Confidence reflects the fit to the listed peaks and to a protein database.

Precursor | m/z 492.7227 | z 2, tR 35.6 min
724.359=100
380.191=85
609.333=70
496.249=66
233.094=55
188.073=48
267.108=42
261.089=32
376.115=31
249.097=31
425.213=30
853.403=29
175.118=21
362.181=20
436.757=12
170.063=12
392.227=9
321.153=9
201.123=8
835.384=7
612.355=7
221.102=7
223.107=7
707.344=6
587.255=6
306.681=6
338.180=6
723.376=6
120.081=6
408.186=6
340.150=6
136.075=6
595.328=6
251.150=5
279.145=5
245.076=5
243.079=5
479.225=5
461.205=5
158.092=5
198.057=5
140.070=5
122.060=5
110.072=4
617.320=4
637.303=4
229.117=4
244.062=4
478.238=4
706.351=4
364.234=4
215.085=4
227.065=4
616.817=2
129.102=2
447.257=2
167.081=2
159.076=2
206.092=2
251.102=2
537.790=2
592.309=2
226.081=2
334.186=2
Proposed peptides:
1. MEN[Deamidated]LASYR, probability 99%
Modifications: deamidation on N3
Calculated monoisotopic mass: 983.4382 Da
Precursor mass error: -7.5 ppm
Share of listed intensity explained: 58%
Backbone bonds with an ion: 7 of 7
Protein's organism: Homo sapiens
Assigned peaks:
136.075 imm Y
158.092 y1-NH3
159.076 internal AS
175.118 y1
201.123 internal N[Deamidated]L-CO
223.107 internal SY-CO
227.065 internal EN[Deamidated]-H2O
229.117 internal N[Deamidated]L
233.094 a2
243.079 b2-H2O
245.076 internal EN[Deamidated]
251.102 internal SY
261.089 b2
321.153 y2-NH3
338.180 y2
376.115 b3
408.186 y3-NH3
425.213 y3
478.238 y4-H2O
479.225 y4-NH3
496.249 y4
592.309 y5-NH3
609.333 y5
706.351 y6-H2O
724.359 y6
835.384 y7-H2O
853.403 y7

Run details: This sample is of Homo sapiens origin. Protein cleavage by trypsin. MS/MS fragmentation: HCD.